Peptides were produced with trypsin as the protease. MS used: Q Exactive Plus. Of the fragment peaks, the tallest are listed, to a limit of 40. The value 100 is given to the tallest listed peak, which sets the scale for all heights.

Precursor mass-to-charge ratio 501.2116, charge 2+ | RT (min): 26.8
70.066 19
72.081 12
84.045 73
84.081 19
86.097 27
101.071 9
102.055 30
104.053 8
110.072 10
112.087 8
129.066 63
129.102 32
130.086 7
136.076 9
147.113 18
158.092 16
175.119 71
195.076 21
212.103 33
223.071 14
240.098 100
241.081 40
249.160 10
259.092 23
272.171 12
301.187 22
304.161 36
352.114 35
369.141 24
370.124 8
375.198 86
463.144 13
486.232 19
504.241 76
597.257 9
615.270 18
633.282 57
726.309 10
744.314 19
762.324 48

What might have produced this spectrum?
(-17.03)-QQEEEAER (firm)

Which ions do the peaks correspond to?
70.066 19 ?
72.081 12 ?
84.045 73 a1
84.081 19 ?
86.097 27 ?
101.071 9 Imm-Q
102.055 30 Imm-E
104.053 8 ?
110.072 10 ?
112.087 8 Imm-R-NH3
129.066 63 ?
129.102 32 ?
130.086 7 ?
136.076 9 ?
147.113 18 ?
158.092 16 y1-NH3
175.119 71 y1
195.076 21 ?
212.103 33 a2
223.071 14 b2-NH3
240.098 100 b2
241.081 40 int(EE-H2O)
249.160 10 ?
259.092 23 int(EE)
272.171 12 ?
301.187 22 ?
304.161 36 y2
352.114 35 b3-NH3
369.141 24 b3
370.124 8 ?
375.198 86 y3
463.144 13 ?
486.232 19 y4-H2O
504.241 76 y4
597.257 9 ?
615.270 18 y5-H2O
633.282 57 y5
726.309 10 ?
744.314 19 y6-H2O
762.324 48 y6